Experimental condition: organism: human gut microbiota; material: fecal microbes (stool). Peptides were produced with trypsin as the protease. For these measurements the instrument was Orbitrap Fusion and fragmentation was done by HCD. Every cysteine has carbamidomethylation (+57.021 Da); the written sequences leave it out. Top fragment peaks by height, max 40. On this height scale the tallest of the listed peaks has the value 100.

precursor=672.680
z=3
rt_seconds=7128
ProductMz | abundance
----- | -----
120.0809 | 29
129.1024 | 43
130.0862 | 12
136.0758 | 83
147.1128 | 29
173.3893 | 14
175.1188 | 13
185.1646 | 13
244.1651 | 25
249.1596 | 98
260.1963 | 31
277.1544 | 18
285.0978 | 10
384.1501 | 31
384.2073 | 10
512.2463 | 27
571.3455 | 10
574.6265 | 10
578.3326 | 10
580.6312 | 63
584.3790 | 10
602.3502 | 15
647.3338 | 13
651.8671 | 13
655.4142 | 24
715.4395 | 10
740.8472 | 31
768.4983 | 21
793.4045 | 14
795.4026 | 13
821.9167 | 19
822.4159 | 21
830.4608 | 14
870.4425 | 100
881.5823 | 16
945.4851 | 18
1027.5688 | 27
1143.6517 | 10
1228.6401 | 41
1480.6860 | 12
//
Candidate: IYPGNDKPSVDDLNLDIK
Est. probability: 0.99
Runners-up: none
Elemental formula: C89H142N22O31
Calculated monoisotopic mass: 2015.0211 Da
Explained intensity: 67%
Cleavages seen: 10 of 17
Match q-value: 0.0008
Peak assignments:
mz,ion
129.1024,y1-18
130.0862,y1-17
136.0758,Imm-Y
147.1128,y1
249.1596,a2
260.1963,y2
277.1544,b2
384.1501,internal-PGND
512.2463,internal-PGNDK
580.6312,y16^3
602.3502,y5
715.4395,y6
793.4045,y14^2
821.9167,y15^2
822.4159,y15^2 M+1
830.4608,y7
870.4425,y16^2
945.4851,y8
1228.6401,y11